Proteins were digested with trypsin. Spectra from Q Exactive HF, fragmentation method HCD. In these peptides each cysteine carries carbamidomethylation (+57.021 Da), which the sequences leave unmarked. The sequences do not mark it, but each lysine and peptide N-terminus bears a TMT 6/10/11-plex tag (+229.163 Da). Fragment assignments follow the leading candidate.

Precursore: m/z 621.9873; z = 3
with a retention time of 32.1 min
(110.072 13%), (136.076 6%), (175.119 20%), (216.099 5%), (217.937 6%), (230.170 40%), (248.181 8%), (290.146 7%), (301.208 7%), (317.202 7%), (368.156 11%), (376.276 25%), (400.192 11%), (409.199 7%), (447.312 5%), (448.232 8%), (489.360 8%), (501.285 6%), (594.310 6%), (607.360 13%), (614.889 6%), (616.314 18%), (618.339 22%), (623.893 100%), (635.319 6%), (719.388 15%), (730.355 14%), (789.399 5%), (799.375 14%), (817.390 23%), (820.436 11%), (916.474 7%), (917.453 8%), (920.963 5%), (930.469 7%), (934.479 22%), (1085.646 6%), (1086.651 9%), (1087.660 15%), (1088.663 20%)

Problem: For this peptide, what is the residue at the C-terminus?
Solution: R, arginine.

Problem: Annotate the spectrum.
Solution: y1 = 175.119, y3 = 448.232, y5 = 618.339, y6 = 719.388, y7 = 820.436, y8 = 934.479, b1 = 317.202, b3 = 501.285, b4 = 616.314, b5 = 730.355, b6 = 817.390, b7 = 930.469, y8-H2O = 916.474, y8-NH3 = 917.453, b6-H2O = 799.375, a6 = 789.399, tag ion = 230.170

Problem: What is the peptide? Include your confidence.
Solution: SPSDNSLNTTGIICR (firm, 99%)

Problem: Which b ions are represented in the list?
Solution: b1, b3, b4, b5, b6 and b7.

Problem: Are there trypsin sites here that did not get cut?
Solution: There are none.